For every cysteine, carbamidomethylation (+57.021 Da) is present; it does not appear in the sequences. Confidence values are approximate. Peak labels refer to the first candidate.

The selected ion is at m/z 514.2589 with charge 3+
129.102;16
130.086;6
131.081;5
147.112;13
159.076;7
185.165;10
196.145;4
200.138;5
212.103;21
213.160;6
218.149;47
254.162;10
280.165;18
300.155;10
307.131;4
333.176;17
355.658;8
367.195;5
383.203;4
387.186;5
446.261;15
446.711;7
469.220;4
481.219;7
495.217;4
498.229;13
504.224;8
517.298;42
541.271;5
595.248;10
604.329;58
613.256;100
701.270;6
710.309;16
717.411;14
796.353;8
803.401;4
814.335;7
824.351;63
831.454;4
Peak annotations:
147.112 → y1+ +K
218.149 → y2+ +A
333.176 → y3+ +D
446.261 → y4+ +L
517.298 → y5+ +A
604.329 → y6+ +S
717.411 → y7+ +L
831.454 → y8+ +N
254.162 → b2+ +RP
383.203 → b3+ +E
498.229 → b4+ +D
613.256 → b5+ +D
307.131 → b5++
710.309 → b6+ +P
355.658 → b6++
824.351 → b7+ +N
469.220 → b8++ +L
129.102 → y1-H2O+
130.086 → y1-NH3+
200.138 → y2-H2O+
595.248 → b5-H2O+
504.224 → b9-NH3++
796.353 → a7+
131.081 → int SA-CO
159.076 → int SA
212.103 → int PN
300.155 → int ALD
387.186 → int SALD
Best candidate: RPEDDPNLSALDAK (prob. 99%)
Formula: C64H105N19O25; Calculated mass: 1539.7529 Da; Share of listed intensity explained: 87%; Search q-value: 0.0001; Neutral mass: 1539.755 Da

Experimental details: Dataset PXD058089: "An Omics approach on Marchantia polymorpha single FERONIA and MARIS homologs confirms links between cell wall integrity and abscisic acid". Organism(s): Marchantia polymorpha. Experimental condition: run type: fraction series; material: thallus with rhizoids; pooled conditions: Tak-1, Tak-2, Mpfer-1, Mpmri-1; extract: strong cation exchange fractionation; fraction: SCX fraction 6. Cleaved with trypsin. Fragment spectra were generated by HCD and measured on Q Exactive Plus.